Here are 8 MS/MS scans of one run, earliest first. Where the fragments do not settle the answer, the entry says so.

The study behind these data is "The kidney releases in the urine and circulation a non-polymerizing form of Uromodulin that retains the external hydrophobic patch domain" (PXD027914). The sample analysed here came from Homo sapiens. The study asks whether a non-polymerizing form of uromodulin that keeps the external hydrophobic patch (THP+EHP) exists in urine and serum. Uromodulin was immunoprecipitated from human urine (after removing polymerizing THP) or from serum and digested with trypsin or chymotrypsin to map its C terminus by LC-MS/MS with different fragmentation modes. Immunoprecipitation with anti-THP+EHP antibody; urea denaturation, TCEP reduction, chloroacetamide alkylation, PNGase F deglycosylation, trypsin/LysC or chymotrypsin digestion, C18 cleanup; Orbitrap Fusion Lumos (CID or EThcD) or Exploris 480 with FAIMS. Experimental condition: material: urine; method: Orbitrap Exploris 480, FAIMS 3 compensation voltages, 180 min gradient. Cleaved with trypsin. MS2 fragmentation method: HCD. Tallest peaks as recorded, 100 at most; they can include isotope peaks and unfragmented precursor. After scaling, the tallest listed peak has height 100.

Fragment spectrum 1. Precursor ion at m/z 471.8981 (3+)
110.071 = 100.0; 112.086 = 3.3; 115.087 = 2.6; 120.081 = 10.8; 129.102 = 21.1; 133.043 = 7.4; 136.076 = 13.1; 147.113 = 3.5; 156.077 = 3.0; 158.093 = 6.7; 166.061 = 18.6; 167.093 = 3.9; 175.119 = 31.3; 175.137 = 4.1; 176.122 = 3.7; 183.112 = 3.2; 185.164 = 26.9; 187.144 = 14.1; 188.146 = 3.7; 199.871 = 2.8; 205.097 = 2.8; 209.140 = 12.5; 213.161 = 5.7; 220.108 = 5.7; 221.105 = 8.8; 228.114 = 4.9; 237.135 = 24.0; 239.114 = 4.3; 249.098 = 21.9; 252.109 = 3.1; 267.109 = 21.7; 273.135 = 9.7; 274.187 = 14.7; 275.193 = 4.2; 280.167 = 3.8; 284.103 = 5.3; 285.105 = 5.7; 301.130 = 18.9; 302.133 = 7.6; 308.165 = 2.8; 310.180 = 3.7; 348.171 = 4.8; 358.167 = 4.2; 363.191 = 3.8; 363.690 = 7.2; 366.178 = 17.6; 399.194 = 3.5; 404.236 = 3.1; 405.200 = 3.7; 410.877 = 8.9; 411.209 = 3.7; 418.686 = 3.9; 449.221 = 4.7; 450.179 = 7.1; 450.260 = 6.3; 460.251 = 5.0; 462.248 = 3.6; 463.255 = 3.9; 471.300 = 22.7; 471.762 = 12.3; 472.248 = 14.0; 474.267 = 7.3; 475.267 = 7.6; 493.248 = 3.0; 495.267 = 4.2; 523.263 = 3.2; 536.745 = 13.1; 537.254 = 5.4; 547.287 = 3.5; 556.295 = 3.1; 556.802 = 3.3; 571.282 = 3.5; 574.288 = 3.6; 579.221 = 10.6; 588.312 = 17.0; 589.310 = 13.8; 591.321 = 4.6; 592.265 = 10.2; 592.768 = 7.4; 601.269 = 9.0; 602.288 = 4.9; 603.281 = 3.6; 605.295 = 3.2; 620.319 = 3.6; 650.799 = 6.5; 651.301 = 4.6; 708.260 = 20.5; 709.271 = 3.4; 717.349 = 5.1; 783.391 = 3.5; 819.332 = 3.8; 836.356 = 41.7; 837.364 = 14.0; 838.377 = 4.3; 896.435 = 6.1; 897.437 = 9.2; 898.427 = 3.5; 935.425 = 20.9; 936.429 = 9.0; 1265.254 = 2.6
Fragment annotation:
  175.119 y1
  450.179 y3
  579.221 y4
  708.260 y5
  836.356 y6
  418.686 y6 2+
  935.425 y7
  536.745 y8 2+
  358.167 y8 3+
  601.269 y9 2+
  650.799 y10 2+
  213.161 b2
  158.093 y1-NH3
  819.332 y6-NH3
  592.265 y9-H2O 2+
  185.164 a2
  366.178 internal-VEH
  110.071 immonium H
  112.086 immonium R-NH3
  133.043 immonium C(cam)
  176.122 y1 13C
  592.768 y9-H2O 2+ 13C
  651.301 y10 2+ 13C
  837.364 y6 13C
  936.429 y7 13C
Best match: LVEHVKEEC(cam)DR, 0.99
Matched intensity: 42%

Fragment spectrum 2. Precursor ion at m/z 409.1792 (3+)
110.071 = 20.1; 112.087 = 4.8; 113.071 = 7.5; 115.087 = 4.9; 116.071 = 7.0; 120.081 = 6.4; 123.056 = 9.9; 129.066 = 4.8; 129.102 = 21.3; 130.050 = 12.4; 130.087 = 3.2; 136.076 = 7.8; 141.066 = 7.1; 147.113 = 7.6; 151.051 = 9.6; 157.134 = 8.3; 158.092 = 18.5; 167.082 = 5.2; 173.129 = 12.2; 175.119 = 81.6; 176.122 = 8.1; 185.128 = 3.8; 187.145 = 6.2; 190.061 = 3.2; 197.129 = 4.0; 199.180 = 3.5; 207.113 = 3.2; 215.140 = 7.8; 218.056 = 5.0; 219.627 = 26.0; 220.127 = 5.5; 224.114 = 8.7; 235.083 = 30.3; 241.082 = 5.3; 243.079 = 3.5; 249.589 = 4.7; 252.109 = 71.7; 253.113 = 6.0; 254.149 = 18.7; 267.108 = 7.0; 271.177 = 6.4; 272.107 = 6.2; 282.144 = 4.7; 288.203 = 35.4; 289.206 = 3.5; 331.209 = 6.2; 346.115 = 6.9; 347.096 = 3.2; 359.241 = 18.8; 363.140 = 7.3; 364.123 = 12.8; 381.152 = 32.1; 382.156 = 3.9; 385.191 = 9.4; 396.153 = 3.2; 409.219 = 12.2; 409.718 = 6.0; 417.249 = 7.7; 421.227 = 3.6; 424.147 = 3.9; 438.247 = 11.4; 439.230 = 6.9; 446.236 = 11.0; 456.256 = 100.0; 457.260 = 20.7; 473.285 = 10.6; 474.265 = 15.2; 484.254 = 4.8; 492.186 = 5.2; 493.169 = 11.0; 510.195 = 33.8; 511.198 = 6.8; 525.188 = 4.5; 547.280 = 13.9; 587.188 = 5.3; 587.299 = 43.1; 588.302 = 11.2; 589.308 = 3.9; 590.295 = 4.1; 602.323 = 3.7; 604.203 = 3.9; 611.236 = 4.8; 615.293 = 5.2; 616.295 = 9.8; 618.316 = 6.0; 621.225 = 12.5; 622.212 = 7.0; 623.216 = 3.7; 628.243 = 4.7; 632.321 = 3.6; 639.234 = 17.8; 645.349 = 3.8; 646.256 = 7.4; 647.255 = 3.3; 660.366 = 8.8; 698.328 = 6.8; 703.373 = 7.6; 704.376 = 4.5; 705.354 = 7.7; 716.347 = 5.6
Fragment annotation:
  175.119 y1
  288.203 y2
  359.241 y3
  456.256 y4
  587.299 y5
  252.109 b2
  381.152 b3
  510.195 b4
  639.234 b5
  158.092 y1-NH3
  271.177 y2-NH3
  438.247 y4-H2O
  439.230 y4-NH3
  698.328 y6-H2O
  235.083 b2-NH3
  363.140 b3-H2O
  364.123 b3-NH3
  492.186 b4-H2O
  493.169 b4-NH3
  621.225 b5-H2O
  622.212 b5-NH3
  224.114 a2
  157.134 internal-AL-CO
  185.128 internal-AL
  267.108 internal-HE
  282.144 internal-N(-nh3)AL
  396.153 internal-HEE
  110.071 immonium H
  112.087 immonium R-NH3
  176.122 y1 13C
  253.113 b2 13C
  289.206 y2 13C
  382.156 b3 13C
  457.260 y4 13C
  511.198 b4 13C
  588.302 y5 13C
  589.308 y5 13C2
  623.216 b5-NH3 13C
Best match: NHEEEMN(-nh3)ALR, 0.75; else another sequence or form, 0.25

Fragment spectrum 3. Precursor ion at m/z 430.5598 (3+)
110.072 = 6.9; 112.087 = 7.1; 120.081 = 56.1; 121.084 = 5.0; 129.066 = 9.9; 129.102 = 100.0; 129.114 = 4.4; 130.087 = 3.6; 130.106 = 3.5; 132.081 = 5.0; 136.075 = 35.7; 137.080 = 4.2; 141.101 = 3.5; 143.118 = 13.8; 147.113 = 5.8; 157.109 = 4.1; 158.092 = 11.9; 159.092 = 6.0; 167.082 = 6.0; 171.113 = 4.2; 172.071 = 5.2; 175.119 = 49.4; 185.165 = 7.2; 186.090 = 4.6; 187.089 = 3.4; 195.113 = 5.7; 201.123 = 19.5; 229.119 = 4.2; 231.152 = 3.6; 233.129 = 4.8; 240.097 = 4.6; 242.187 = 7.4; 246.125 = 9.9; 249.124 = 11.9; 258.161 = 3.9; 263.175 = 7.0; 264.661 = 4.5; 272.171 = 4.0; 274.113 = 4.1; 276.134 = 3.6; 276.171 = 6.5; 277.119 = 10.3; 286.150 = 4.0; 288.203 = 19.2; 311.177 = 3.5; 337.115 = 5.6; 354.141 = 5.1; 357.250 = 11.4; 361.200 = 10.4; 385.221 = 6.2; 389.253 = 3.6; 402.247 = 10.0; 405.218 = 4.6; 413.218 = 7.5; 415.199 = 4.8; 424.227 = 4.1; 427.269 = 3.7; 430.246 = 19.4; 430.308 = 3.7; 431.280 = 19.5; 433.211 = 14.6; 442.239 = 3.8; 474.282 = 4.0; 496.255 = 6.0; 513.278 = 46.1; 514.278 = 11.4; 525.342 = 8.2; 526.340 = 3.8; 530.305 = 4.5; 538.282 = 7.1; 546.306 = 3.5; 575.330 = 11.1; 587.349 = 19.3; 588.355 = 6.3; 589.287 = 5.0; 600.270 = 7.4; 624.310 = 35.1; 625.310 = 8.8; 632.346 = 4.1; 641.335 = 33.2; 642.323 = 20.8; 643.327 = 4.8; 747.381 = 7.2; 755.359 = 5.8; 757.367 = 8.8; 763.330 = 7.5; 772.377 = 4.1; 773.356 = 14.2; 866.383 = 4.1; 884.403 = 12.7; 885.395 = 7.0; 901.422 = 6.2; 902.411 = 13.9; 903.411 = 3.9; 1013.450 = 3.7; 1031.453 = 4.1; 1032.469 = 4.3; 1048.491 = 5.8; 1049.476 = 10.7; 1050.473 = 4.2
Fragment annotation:
  175.119 y1
  288.203 y2
  402.247 y3
  530.305 y4
  641.335 y5
  772.377 y6
  901.422 y7
  1048.491 y8
  242.187 b2
  389.253 b3
  157.109 y1-H2O
  158.092 y1-NH3
  385.221 y3-NH3
  513.278 y4-NH3
  624.310 y5-NH3
  755.359 y6-NH3
  884.403 y7-NH3
  1031.453 y8-NH3
  354.141 internal-E(-h2o)QN
  112.087 immonium R-NH3
  120.081 immonium F
  129.114 immonium R
  121.084 immonium F 13C
  514.278 y4-NH3 13C
  625.310 y5-NH3 13C
Best match: IKFEME(-h2o)QNLR, 0.85; else IKFE(-h2o)MEQNLR, 0.05
Localization is not certain.
Matched intensity: 36%

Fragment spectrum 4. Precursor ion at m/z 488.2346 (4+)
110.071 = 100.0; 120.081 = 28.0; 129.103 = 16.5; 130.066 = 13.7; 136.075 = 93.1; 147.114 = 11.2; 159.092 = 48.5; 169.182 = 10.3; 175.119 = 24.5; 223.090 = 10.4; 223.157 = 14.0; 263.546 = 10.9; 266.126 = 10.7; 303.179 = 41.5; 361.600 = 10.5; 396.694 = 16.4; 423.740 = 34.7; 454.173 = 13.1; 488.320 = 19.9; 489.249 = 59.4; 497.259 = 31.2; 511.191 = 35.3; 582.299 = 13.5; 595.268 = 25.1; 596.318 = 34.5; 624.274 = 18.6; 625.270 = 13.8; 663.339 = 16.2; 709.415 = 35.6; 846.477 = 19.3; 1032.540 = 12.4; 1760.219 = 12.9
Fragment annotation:
  175.119 y1
  303.179 y2
  497.259 y4
  596.318 y5
  709.415 y6
  846.477 y7
  423.740 y7 2+
  1032.540 y8
  582.299 y9 2+
  454.173 b4
  511.191 b5
  624.274 b6
  266.126 internal-HQ
  110.071 immonium H
  136.075 immonium Y
  159.092 immonium W
Best match: (carb)-DSHAGLYMWHLVGHQR, 0.85; else another sequence or form, 0.15
Matched intensity: 66%

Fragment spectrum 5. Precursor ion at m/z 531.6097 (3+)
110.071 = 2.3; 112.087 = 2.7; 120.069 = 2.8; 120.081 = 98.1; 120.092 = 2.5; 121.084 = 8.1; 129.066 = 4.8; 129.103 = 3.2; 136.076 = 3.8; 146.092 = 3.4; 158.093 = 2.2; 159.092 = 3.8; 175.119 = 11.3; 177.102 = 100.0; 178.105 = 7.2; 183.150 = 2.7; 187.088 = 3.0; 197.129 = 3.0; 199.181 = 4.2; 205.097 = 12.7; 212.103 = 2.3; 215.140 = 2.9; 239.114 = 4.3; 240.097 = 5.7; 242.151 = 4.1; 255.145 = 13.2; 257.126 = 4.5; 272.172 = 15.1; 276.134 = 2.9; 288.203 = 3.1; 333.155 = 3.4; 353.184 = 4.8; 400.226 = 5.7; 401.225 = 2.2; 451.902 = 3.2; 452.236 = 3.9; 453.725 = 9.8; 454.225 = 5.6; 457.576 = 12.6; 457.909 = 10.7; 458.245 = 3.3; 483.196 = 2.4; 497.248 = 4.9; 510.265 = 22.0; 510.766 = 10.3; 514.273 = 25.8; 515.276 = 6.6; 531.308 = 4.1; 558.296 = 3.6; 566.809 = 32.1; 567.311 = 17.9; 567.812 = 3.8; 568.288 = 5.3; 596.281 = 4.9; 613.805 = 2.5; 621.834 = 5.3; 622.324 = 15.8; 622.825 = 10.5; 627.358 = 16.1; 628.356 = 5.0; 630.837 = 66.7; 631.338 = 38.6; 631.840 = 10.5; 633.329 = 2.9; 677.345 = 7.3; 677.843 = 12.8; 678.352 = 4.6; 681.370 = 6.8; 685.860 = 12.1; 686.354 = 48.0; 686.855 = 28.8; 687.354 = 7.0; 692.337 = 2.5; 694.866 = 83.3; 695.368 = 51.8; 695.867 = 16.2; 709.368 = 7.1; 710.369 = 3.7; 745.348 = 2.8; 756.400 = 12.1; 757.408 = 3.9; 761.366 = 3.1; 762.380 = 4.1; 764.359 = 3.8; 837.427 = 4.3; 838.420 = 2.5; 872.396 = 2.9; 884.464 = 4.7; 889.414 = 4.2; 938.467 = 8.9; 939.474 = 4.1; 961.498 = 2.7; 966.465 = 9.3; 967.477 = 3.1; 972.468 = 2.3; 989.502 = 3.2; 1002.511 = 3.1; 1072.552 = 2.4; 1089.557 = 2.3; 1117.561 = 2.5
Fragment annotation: no ion series assigned
Best match: none found

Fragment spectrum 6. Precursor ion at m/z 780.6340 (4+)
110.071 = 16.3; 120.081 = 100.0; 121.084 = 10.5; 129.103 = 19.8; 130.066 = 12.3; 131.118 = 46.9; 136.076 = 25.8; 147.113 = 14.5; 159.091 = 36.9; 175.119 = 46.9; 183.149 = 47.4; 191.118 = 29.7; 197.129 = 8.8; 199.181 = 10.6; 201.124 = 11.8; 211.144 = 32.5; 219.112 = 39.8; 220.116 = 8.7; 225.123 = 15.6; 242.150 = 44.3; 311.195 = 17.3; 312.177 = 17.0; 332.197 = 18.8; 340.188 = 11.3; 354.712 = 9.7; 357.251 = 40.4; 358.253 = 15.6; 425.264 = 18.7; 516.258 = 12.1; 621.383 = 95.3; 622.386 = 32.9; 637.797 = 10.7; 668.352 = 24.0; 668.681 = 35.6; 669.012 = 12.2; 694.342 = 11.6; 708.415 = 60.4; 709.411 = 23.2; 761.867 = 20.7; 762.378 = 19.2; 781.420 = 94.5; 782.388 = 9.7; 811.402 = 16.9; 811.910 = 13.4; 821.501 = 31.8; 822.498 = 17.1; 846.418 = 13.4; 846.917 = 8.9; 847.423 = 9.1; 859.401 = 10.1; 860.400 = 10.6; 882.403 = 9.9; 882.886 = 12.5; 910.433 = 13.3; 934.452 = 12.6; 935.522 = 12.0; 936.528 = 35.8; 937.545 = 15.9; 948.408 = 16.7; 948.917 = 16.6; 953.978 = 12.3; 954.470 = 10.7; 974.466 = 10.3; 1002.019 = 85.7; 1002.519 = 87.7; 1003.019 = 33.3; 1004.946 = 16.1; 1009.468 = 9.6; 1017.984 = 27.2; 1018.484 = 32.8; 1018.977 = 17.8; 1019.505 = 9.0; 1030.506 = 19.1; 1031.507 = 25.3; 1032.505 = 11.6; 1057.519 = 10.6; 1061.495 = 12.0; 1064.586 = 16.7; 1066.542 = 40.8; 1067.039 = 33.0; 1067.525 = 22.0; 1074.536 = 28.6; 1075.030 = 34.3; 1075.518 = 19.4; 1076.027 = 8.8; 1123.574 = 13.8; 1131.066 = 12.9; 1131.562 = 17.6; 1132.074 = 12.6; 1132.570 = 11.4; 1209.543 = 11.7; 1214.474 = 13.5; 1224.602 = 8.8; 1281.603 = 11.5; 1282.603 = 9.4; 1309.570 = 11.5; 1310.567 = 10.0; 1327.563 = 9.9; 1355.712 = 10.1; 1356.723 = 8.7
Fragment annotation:
  175.119 y1
  312.177 y2
  425.264 y3
  621.383 y5
  311.195 y5 2+
  708.415 y6
  354.712 y6 2+
  821.501 y7
  936.528 y8
  1064.586 y9
  1355.712 y12
  782.388 y14 2+
  846.418 y15 2+
  910.433 y16 2+
  974.466 y17 2+
  1017.984 y18 2+
  1074.536 y19 2+
  1131.066 y20 2+
  242.150 b2
  859.401 b7
  1009.468 y18-NH3 2+
  225.123 b2-NH3
  110.071 immonium H
  120.081 immonium F
  159.091 immonium W
  121.084 immonium F 13C
  622.386 y5 13C
  822.498 y7 13C
  846.917 y15 2+ 13C
  847.423 y15 2+ 13C2
  860.400 b7 13C
  1018.484 y18 2+ 13C
  1075.030 y19 2+ 13C
  1131.562 y20 2+ 13C
  1356.723 y12 13C
Best match: LQETSNWLLSQQQADGSFQDLSPVIHR plus a sodium ion in place of a proton (+21.982 Da), site not determined, 0.90

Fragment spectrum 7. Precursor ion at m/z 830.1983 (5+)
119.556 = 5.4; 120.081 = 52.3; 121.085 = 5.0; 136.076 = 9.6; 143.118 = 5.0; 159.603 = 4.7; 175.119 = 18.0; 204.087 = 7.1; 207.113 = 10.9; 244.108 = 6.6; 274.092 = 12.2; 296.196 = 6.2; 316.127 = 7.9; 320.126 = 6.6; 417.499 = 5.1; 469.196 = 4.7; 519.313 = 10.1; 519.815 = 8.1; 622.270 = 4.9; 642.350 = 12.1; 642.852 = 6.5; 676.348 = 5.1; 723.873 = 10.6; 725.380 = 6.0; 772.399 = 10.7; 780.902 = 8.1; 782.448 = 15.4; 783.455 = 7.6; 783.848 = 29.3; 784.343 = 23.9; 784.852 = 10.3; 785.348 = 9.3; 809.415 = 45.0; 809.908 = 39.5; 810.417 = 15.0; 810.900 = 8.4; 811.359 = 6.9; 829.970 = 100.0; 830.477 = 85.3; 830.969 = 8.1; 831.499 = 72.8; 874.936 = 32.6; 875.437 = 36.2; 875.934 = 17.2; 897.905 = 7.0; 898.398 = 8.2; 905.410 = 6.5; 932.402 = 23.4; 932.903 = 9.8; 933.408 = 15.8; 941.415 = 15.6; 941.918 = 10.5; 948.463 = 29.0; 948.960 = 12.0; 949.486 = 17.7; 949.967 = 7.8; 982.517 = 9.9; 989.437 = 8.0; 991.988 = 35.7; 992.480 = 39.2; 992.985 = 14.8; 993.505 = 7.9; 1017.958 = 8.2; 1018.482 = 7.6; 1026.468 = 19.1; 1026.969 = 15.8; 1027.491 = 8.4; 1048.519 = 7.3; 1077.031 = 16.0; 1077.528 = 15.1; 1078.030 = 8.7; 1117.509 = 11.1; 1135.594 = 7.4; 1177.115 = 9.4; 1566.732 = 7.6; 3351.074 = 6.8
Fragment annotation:
  175.119 y1
  782.448 y7
  519.313 y9 2+
  642.350 y11 2+
  723.873 y12 2+
  780.902 y13 2+
  809.415 y14 2+
  874.936 y15 2+
  948.463 y16 2+
  991.988 y17 2+
  1048.519 y18 2+
  1077.031 y19 2+
  1177.115 y21 2+
  244.108 b2
  783.848 b14 2+
  897.905 b16 2+
  941.415 b17 2+
  1026.468 b19 2+
  772.399 y13-NH3 2+
  932.402 b17-H2O 2+
  989.437 b18-NH3 2+
  1017.958 b19-NH3 2+
  1117.509 b21-H2O 2+
  120.081 immonium F
  136.076 immonium Y
  121.085 immonium F 13C
  519.815 y9 2+ 13C
  642.852 y11 2+ 13C
  783.455 y7 13C
  784.343 b14 2+ 13C
  875.437 y15 2+ 13C
  875.934 y15 2+ 13C2
  932.903 b17-H2O 2+ 13C
  933.408 b17-H2O 2+ 13C2
  941.918 b17 2+ 13C
  948.960 y16 2+ 13C
  1026.969 b19 2+ 13C
  1077.528 y19 2+ 13C
  1078.030 y19 2+ 13C2
Best match: GWN(deam)FTGAHSGHLWNPMSIGISFMGNYMDRVPTPQAIR, 0.40; else GWNFTGAHSGHLWN(deam)PMSIGISFMGNYMDRVPTPQAIR, 0.40; else another sequence or form, 0.20
Localization is not certain.

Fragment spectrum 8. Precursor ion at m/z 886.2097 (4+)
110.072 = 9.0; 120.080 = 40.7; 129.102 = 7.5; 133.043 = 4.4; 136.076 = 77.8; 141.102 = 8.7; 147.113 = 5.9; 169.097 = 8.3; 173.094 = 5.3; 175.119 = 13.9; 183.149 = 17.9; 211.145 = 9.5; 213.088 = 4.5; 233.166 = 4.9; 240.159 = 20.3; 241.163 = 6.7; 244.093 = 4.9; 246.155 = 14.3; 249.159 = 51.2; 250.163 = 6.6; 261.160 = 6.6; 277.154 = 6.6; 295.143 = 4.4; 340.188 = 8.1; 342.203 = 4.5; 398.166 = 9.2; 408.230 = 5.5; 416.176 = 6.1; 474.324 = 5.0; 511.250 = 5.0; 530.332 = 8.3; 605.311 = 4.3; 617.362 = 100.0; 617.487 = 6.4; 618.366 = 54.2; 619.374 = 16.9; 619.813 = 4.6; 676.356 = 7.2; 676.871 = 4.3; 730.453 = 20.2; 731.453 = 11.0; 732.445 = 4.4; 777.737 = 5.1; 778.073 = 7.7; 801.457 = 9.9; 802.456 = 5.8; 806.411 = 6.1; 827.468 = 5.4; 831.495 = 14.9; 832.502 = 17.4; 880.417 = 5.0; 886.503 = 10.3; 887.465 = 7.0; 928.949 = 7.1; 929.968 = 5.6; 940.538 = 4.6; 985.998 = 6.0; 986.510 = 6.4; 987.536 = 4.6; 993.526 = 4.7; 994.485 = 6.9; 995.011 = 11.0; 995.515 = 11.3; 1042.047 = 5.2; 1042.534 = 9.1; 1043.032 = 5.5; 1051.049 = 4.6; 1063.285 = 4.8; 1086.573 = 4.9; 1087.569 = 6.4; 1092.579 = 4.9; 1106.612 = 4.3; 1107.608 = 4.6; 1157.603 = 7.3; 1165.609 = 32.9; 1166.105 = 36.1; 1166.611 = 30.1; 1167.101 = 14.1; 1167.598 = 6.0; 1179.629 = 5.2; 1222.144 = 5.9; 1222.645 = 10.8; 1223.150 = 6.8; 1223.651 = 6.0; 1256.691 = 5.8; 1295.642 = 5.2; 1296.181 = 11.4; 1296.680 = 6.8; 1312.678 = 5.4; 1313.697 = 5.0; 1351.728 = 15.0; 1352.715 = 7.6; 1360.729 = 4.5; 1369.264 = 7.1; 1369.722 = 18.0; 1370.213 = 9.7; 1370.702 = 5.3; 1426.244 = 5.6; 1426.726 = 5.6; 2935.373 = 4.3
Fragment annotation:
  147.113 y1
  474.324 y4
  827.468 y7
  940.538 y8
  1312.678 y11
  1165.609 y20 2+
  1222.144 y21 2+
  277.154 b2
  129.102 y1-H2O
  1295.642 y11-NH3
  1051.049 y18-NH3 2+
  249.159 a2
  244.093 internal-GN(deam)A
  342.203 internal-DII
  408.230 internal-IFF
  110.072 immonium H
  120.080 immonium F
  136.076 immonium Y
  250.163 a2 13C
  1166.105 y20 2+ 13C
  1166.611 y20 2+ 13C2
  1222.645 y21 2+ 13C
  1223.150 y21 2+ 13C2
  1223.651 y21 2+ 13C3
Best match: YLGN(deam)ATAIFFLPDEGKLQHLENELTHDIITK, 0.30; else YLGNATAIFFLPDEGKLQHLEN(deam)ELTHDIITK, 0.05; else another sequence or form, 0.65
Localization is not certain.